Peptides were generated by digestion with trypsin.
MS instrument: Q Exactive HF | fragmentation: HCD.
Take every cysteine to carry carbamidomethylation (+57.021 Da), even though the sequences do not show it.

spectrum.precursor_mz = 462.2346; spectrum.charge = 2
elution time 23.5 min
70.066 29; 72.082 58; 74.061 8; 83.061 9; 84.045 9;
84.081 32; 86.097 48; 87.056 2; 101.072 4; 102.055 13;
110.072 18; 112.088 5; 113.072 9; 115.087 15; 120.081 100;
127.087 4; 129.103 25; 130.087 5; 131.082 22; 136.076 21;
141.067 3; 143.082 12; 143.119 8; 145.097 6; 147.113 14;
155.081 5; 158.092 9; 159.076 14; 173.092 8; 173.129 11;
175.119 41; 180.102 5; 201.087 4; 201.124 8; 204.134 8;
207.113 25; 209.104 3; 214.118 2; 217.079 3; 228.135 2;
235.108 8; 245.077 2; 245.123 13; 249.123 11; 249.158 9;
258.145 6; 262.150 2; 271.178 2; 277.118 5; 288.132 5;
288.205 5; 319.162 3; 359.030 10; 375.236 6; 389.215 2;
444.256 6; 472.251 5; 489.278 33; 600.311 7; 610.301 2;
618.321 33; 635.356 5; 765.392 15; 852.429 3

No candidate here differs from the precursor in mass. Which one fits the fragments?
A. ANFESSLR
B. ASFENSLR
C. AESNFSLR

ASFENSLR, option B. A count of matched b and y ions gives 4 for A, 8 for B and 5 for C.

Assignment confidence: 99%
Interpreted peaks: 84.045 = imm(E-H2O) | 86.097 = imm(L/I) | 87.056 = imm(N) | 102.055 = imm(E) | 112.088 = imm(R-NH3) | 120.081 = imm(F) | 131.082 = a2 | 141.067 = b2-H2O | 158.092 = y1-NH3 | 159.076 = b2 | 173.129 = int(SL-CO) | 175.119 = y1 | 201.124 = int(SL) | 207.113 = int(SF-CO) | 235.108 = int(SF) | 249.123 = int(FE-CO) | 271.178 = y2-NH3 | 277.118 = int(FE) | 288.132 = b3-H2O | 288.205 = y2 | 375.236 = y3 | 472.251 = y4-NH3 | 489.278 = y4 | 600.311 = y5-H2O | 618.321 = y5 | 765.392 = y6 | 852.429 = y7